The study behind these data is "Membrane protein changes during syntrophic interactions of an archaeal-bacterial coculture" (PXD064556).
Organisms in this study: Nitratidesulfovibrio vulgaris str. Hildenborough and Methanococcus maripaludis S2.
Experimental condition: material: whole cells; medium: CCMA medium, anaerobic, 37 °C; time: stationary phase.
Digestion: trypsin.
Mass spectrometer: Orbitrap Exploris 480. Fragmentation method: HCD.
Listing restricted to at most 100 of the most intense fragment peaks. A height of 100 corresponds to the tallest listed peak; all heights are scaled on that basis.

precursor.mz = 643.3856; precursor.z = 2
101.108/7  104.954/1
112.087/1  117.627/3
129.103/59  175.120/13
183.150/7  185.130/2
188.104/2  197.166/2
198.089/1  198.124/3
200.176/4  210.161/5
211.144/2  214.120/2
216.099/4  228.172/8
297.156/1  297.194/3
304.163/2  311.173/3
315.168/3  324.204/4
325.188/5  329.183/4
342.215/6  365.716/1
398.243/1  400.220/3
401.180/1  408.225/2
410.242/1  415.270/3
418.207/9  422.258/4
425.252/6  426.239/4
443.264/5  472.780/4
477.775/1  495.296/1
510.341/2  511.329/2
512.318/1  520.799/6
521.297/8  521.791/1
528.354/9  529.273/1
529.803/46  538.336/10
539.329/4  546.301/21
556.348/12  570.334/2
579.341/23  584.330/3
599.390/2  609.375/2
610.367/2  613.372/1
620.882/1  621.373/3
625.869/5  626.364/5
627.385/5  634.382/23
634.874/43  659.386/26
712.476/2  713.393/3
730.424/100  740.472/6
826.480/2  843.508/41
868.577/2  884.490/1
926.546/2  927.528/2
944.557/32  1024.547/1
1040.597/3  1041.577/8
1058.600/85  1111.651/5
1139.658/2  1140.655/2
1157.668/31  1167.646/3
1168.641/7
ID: KVNTIAIKNER
Estimated probability: 99%
Modified residues: none
Molecular formula: C55H100N18O17
Error: +4.1 ppm
Share of listed intensity explained: 83%
Bond coverage: 10 of 10
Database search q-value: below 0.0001
Protein: Sulfite reductase, dissimilatory-type subunit beta (dsvB, P45575)
Species: Nitratidesulfovibrio vulgaris
Residues whose order the peaks leave open: none
Identified fragments: 175.120 = y1, 304.163 = y2, 418.207 = y3, 546.301 = y4, 659.386 = y5, 730.424 = y6, 365.716 = y6^2+, 843.508 = y7, 422.258 = y7^2+, 944.557 = y8, 472.780 = y8^2+, 1058.600 = y9, 529.803 = y9^2+, 1157.668 = y10, 579.341 = y10^2+, 228.172 = b2, 342.215 = b3, 443.264 = b4, 556.348 = b5, 627.385 = b6, 740.472 = b7, 1111.651 = b10, 401.180 = y3-NH3, 529.273 = y4-NH3, 713.393 = y6-NH3, 826.480 = y7-NH3, 926.546 = y8-H2O, 927.528 = y8-NH3, 1040.597 = y9-H2O, 1041.577 = y9-NH3, 520.799 = y9-H2O^2+, 1139.658 = y10-H2O, 570.334 = y10-H2O^2+, 210.161 = b2-H2O, 211.144 = b2-NH3, 324.204 = b3-H2O, 325.188 = b3-NH3, 425.252 = b4-H2O, 426.239 = b4-NH3, 538.336 = b5-H2O, 609.375 = b6-H2O, 101.108 = a1, 200.176 = a2, 415.270 = a4, 528.354 = a5, 599.390 = a6, 712.476 = a7, 634.382 = precursor-H2O^2+, 634.874 = precursor-NH3^2+, 185.130 = internal IA, 188.104 = internal NT-CO, 198.089 = internal NT-H2O, 214.120 = internal VN, 216.099 = internal NT, 297.156 = internal VNT-H2O, 311.173 = internal NTI-H2O, 315.168 = internal VNT, 329.183 = internal NTI, 400.220 = internal NTIA, 112.087 = imm R-NH3